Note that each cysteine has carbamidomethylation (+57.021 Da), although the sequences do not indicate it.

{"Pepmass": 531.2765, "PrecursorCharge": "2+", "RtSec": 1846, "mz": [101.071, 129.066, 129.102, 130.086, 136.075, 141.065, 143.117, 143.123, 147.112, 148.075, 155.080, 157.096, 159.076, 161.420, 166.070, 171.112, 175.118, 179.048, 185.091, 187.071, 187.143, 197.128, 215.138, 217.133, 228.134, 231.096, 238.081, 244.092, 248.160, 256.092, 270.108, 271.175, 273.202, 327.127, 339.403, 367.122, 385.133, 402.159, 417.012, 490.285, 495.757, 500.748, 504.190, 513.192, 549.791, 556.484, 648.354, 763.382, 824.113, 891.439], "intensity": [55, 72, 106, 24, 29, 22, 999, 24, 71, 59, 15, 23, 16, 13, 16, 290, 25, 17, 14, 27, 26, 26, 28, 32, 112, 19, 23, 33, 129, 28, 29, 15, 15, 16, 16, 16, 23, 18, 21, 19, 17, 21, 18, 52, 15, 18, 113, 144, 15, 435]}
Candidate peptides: {"AVGADGTEITK": "secure"}
PTMs: none
Formula: C44H76N12O18
Monoisotopic mass: 1060.5401 Da
Error: -1.5 ppm
Cleavages seen: 8 of 10
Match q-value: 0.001
From protein: Bm2376 (Bm2376, A0A0H5S420)
Location: 1161-1171
Observed mass: 1060.538 Da
Ion assignments:
* 101.071 = internal GA-CO
* 129.066 = internal GA
* 129.102 = y1-H2O
* 130.086 = y1-NH3
* 141.065 = internal GT-H2O
* 143.117 = a2
* 147.112 = y1
* 157.096 = internal VG
* 159.076 = internal GT
* 171.112 = b2
* 187.071 = internal AD
* 187.143 = internal IT-CO
* 197.128 = internal IT-H2O
* 215.138 = internal IT
* 228.134 = b3
* 231.096 = internal TE
* 244.092 = internal GAD
* 248.160 = y2
* 490.285 = y4
* 495.757 = y10²⁺
* 648.354 = y6
* 763.382 = y7
* 891.439 = y9

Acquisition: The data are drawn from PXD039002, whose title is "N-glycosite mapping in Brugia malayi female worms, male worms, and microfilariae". The sample was obtained from Brugia malayi. Sample conditions: material: whole worms; time: adult female; treatment: PNGase F deglycosylation in 18O water; extract: total tryptic peptides (no enrichment). Digestion protease: trypsin. Instrument: Q Exactive, HCD.